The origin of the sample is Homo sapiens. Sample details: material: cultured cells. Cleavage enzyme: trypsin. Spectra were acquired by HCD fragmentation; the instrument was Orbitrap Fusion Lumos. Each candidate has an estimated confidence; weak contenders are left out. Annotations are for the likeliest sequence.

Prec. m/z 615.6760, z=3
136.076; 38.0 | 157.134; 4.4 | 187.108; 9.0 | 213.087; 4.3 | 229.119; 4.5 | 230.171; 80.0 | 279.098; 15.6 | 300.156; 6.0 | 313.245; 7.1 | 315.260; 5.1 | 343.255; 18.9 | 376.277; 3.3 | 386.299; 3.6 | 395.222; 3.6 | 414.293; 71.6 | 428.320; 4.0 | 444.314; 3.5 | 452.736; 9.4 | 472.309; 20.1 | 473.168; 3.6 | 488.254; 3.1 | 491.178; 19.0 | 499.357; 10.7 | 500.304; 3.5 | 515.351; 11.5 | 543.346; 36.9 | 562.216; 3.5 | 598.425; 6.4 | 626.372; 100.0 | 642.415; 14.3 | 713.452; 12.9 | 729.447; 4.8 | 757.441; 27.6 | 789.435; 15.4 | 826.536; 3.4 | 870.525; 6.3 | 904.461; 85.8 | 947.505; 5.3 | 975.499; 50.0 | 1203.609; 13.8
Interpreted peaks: -
Suggested sequence: no confident match